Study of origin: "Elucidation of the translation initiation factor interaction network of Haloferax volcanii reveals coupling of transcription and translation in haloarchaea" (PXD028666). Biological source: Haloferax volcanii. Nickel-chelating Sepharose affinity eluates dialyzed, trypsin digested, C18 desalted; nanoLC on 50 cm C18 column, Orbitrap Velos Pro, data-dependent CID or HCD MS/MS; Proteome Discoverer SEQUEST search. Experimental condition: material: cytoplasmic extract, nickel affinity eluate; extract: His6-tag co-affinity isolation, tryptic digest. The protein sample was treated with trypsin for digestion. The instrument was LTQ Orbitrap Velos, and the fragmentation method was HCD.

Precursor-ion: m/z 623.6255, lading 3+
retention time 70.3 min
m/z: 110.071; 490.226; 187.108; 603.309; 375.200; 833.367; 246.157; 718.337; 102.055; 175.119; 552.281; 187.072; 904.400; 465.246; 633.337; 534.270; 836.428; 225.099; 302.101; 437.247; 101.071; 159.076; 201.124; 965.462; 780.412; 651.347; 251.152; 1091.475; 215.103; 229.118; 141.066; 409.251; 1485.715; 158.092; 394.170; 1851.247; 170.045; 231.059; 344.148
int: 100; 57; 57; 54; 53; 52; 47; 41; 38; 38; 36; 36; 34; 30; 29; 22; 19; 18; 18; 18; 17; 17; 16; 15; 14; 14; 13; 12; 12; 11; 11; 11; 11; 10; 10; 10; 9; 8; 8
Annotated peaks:
110.07 H immonium
490.23 y4
187.11 a2
603.31 y5
375.20 y3
833.37 y7
246.16 y2
718.34 y6
102.06 E immonium
175.12 y1
552.28 b5
187.07 int. GE
904.40 y8
465.25 b4
633.34 b6-H2O
534.27 b5-H2O
836.43 b8
225.10 int. HS
302.10 int. ADD
101.07 Q immonium
159.08 int. GE-CO
201.12 int. DL-CO
965.46 b9
651.35 b6
251.15 int. LH
215.10 b2
229.12 int. DL
158.09 y1-NH3
344.15 int. DDL
Best match: DVLHSVQGEADDLDEAR (very high)
Mods: none; Formula: C76H121N23O32; Precursor mass error: -0.1 ppm; Explained intensity: 89%; Cleavages seen: 13 of 16; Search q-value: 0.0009; Observed mass: 1867.855 Da; Order not shown by the fragments: D1-V2, L3-H4, Q7-G8